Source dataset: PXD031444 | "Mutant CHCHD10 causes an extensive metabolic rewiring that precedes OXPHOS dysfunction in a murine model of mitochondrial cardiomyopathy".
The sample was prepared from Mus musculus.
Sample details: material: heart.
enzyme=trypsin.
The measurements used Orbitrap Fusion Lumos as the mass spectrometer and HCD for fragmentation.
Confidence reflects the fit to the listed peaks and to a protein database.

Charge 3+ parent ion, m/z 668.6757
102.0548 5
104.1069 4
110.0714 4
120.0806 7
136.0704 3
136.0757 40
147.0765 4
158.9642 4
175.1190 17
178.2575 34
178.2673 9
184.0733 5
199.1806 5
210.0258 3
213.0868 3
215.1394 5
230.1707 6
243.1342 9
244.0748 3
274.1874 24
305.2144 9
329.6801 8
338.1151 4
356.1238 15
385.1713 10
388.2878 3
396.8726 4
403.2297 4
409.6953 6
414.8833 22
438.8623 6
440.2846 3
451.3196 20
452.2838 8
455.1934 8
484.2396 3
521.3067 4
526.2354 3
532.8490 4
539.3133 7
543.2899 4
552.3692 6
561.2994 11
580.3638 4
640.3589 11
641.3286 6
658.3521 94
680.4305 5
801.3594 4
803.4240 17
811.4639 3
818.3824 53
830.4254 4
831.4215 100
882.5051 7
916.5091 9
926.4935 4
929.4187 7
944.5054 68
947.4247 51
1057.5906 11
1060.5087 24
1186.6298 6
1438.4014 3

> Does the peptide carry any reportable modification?
Reportable modification: yes; a TMTpro tag on the N-terminus and carbamidomethylation on C8.

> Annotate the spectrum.
831.42 is b4, 658.35 is y6, 944.51 is b5, 818.38 is y7, 947.42 is y8, 136.08 is immonium Y, 1060.51 is y9, 274.19 is y2, 803.42 is a4, 175.12 is y1, 1057.59 is b6, 561.30 is y5, 640.36 is a3, 385.17 is internal PSAE, 243.13 is internal LE, 916.51 is a5, 305.21 is whole tag, 329.68 is y6++, 452.28 is b1, 539.31 is b2, 929.42 is y8-H2O, 120.08 is immonium F, 409.70 is y7++, 641.33 is y6-NH3, 1186.63 is b7, 102.05 is immonium E, 215.14 is internal LE-CO, 801.36 is y7-NH3, 521.31 is b2-H2O, 926.49 is b5-H2O, 403.23 is y3, 543.29 is y5-H2O, 484.24 is internal PSAEV

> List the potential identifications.
[TMTpro]-FSEYLLEC[Carbamidomethyl]PSAEVR 99%